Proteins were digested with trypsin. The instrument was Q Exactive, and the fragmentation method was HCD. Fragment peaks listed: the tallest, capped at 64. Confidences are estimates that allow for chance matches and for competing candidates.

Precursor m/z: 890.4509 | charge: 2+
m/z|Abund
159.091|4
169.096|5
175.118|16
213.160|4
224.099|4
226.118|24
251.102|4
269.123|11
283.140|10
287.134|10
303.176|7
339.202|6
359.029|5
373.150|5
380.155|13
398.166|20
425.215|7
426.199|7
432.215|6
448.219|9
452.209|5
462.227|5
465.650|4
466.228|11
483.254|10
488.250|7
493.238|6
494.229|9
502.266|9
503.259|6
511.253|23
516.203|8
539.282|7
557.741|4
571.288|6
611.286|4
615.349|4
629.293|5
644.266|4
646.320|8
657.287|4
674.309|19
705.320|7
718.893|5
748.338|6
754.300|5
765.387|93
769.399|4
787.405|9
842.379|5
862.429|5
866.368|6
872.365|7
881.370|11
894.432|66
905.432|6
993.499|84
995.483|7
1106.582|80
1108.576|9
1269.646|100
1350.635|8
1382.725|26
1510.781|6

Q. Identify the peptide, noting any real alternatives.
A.
#1 DGPQLYLVEPSGVSYR, 0.99

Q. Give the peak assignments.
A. 1269.646 is y11, 765.387 is y7, 993.499 is y9, 1106.582 is y10, 894.432 is y8, 1382.725 is y12, 226.118 is internal PQ, 511.253 is b5, 398.166 is b4, 674.309 is b6, 175.118 is y1, 380.155 is b4-H2O, 283.140 is internal GPQ, 483.254 is a5, 502.266 is internal PQLY, 787.405 is b7, 494.229 is b5-NH3, 646.320 is a6, 425.215 is y3, 488.250 is y9-H2O++, 339.202 is internal PQL, 493.238 is b5-H2O, 1510.781 is y13, 769.399 is b7-H2O, 615.349 is internal PQLYL, 657.287 is b6-NH3, 251.102 is internal SY, 213.160 is internal LV

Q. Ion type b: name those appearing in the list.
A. b4, b5, b6 and b7.

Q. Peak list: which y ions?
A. y1, y3, y7, y8, y9, y10, y11, y12 and y13.